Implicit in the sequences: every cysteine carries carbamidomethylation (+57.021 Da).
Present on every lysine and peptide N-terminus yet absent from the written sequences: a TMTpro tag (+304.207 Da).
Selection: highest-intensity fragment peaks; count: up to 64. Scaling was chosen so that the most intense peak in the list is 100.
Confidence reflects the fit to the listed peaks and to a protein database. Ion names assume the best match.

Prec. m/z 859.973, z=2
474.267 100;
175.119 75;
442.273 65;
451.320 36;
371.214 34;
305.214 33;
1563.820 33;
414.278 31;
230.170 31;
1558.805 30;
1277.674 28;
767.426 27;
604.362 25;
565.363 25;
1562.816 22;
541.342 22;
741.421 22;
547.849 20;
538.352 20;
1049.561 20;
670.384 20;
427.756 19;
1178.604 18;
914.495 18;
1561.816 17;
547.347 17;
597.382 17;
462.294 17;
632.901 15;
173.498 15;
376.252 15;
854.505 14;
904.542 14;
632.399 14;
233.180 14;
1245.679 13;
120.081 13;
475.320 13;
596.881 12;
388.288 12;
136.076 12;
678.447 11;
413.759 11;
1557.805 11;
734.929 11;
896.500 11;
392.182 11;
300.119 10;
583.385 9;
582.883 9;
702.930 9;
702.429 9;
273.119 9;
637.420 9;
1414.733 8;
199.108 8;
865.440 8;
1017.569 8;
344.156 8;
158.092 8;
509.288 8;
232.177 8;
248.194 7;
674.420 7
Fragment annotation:
immonium Y	136.076
y1-17	158.092
y1	175.119
y2-17	273.119
intact tag	305.214
y3-17	344.156
internal YID	392.182
a1	414.278
b1	442.273
y4	474.267
b6^2	509.288
b2	541.342
b3	670.384
b4	741.421
b5	854.505
y7	865.440
b6	1017.569
y9	1049.561
y10	1178.604
b8	1245.679
y11	1277.674
Candidate peptides:
* HVEAIYIDIADR - almost certain
Calculated monoisotopic mass: 1717.9324 Da
Explained intensity: 43%
Bonds covered: 8 of 11
Measured neutral mass: 1717.931 Da

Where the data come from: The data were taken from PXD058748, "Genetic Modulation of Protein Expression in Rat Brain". Sample organism: Rattus norvegicus. Conditions of this sample: material: whole brain. Cleaved with trypsin. Setup: Orbitrap Fusion, HCD.